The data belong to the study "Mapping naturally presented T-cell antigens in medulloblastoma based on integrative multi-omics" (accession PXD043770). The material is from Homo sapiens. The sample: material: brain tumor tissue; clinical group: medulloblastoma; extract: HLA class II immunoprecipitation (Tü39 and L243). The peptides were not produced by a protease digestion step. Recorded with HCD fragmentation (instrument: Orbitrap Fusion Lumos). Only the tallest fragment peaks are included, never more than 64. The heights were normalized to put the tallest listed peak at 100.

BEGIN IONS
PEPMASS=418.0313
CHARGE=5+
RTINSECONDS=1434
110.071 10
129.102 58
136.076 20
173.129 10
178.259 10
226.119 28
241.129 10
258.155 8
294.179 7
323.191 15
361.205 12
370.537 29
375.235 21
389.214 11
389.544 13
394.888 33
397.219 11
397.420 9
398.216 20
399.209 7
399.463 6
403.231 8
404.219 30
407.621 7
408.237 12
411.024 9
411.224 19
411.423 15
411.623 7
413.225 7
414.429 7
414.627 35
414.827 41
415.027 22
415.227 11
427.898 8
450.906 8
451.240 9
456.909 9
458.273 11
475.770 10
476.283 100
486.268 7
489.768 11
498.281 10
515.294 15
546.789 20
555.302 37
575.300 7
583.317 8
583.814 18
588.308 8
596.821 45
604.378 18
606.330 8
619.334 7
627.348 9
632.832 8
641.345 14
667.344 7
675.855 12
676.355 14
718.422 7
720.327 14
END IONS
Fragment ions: imm. Y = 136.076; int TR = 258.155; y5-NH3++ = 294.179; b8+++ = 370.537; y3 = 375.235; y7++ = 403.231; b9+++ = 404.219; b6-NH3++ = 408.237; p-H2O^5 = 414.429; p-NH3^5 = 414.627; p-NH3^5 13C = 414.827; p-NH3^5 13C2 = 415.027; p-NH3^5 13C3 = 415.227; b10+++ = 427.898; b11+++ = 456.909; y4-H2O = 458.273; y4 = 476.283; b7-NH3++ = 489.768; b7++ = 498.281; b8-NH3++ = 546.789; b8++ = 555.302; b9-H2O++ = 596.821; y5 = 604.378; b10-NH3++ = 632.832; b10++ = 641.345; b11-H2O++ = 675.855; b11-H2O++ 13C = 676.355; y6 = 718.422
Sequence: YRRRLSYNTASNKTRLS
Probability correct: 99%
Mods: none | Cleavages seen: 8 of 16 | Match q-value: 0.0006 | Protein match: Large ribosomal subunit protein eL34 (RPL34, P49207) | Location: 7-23 | Stretches of unproven order: Y1-Y7, R15-S17